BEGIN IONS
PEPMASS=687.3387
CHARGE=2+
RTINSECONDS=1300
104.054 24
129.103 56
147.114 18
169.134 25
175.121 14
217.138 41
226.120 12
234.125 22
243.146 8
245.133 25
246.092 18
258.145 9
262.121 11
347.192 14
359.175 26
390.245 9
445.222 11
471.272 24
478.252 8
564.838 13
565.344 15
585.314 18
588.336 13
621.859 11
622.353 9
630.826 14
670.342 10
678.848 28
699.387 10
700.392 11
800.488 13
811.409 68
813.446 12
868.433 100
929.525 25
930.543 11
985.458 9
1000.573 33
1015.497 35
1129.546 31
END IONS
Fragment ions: 175.121 is y1; 471.272 is y4; 585.314 is y5; 811.409 is y7; 868.433 is y8; 1015.497 is y9; 1129.546 is y10; 245.133 is b2; 359.175 is b3; 217.138 is a2; 226.120 is int PQ; 234.125 is int NF-CO; 246.092 is int MN; 262.121 is int NF; 104.054 is imm. M
Likeliest peptide: LMNFGPENPQAR (confidence 99%)
Calculated mass: 1372.6558 Da; Error: +5.1 ppm; Cleavages seen: 7 of 11; Protein match: acetate--CoA ligase (DEACI_1405, A0A8S0XWJ5); Position in protein: 307-318; Measured neutral mass: 1372.663 Da; Order not fixed by the main ion series: L1-M2, P6-E7, P9-A11

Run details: Taxonomy: Acididesulfobacillus acetoxydans. Recorded for this sample: strain: DSM 29876; material: cells; medium: anoxic basal medium with glycerol and yeast extract; time: mid-exponential phase; treatment: sulfate as electron acceptor (20 mM sulfate). Digestion was done with trypsin. The measurements used Orbitrap Exploris 480 as the mass spectrometer and HCD for fragmentation.